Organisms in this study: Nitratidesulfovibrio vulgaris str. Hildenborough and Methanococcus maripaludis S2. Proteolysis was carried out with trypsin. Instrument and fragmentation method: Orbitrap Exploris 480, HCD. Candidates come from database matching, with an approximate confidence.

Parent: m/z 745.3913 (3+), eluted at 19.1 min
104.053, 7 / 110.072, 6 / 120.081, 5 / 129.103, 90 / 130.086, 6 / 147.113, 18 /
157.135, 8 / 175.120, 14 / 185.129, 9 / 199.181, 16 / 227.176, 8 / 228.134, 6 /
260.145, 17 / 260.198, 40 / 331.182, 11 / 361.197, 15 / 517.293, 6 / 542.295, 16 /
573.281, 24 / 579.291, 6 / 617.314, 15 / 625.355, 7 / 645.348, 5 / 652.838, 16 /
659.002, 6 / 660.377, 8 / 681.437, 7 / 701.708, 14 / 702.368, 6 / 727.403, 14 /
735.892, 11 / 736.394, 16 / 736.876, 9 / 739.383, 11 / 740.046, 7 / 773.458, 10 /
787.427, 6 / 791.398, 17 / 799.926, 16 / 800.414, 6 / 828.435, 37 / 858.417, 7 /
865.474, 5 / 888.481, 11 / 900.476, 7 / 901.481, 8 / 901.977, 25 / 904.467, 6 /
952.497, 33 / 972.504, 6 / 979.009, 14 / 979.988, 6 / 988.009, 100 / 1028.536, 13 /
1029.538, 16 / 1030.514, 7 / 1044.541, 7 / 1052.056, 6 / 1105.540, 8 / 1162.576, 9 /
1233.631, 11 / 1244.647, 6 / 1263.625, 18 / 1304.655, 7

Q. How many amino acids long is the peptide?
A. Length: 20 residues.

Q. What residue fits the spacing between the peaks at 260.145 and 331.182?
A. Gap: 71.037 | Match: alanine (A) | Residue mass: 71.037

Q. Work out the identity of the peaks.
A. 147.113 [y1], 260.198 [y2], 517.293 [y5], 645.348 [y6], 773.458 [y7], 888.481 [y8], 1244.647 [y11], 799.926 [y14^2], 828.435 [y15^2], 901.977 [y16^2], 952.497 [y17^2], 988.009 [y18^2], 1052.056 [y19^2], 701.708 [y19^3], 260.145 [b2], 331.182 [b3], 579.291 [b5], 1105.540 [b10], 1044.541 [b19^2], 129.103 [y1-H2O], 130.086 [y1-NH3], 791.398 [y14-NH3^2], 979.009 [y18-H2O^2], 972.504 [b9-H2O], 739.383 [precursor-H2O^3], 104.053 [imm. M], 120.081 [imm. F]

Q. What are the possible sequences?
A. MKATFGPEKDQLDKQAADLK (confident)